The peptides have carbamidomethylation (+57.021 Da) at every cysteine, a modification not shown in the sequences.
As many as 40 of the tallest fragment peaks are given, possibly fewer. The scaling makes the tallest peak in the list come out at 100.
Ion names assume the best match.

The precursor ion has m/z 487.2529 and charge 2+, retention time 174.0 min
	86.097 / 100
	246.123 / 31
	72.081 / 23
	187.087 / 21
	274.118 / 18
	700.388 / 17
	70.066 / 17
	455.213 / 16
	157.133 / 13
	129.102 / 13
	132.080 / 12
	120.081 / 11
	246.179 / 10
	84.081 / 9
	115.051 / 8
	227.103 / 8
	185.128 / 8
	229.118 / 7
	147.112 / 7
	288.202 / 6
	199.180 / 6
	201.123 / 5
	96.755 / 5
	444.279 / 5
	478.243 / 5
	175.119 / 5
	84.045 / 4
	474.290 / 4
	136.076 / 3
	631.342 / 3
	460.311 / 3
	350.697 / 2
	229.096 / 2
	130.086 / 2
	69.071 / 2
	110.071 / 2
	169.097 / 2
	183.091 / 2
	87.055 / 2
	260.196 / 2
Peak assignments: [(70.066, "imm P"), (72.081, "imm V"), (84.045, "imm E-H2O"), (84.081, "imm K-NH3"), (86.097, "imm L/I"), (129.102, "y1-H2O"), (130.086, "y1-NH3"), (147.112, "y1"), (201.123, "internal-ID-CO"), (227.103, "internal-PE"), (229.118, "internal-ID"), (246.123, "a2"), (246.179, "y2"), (274.118, "b2"), (350.697, "y6 2+"), (455.213, "internal-PEID"), (474.290, "y4"), (478.243, "parent-H2O 2+"), (700.388, "y6")]
Candidates: {"SWPEIDVK": "95%"}
Theoretical neutral mass: 972.4916 Da
Precursor mass error: -0.4 ppm
Matched intensity: 71%
Neutral mass: 972.491 Da
Residues the ladder does not order: S1-W2, P3-E4, I5-D6

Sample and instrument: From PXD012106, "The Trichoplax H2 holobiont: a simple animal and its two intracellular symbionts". Taxon: Trichoplax sp. H2. Recorded for this sample: material: whole animals. Protease: trypsin. Instrument and fragmentation method: Q Exactive, HCD.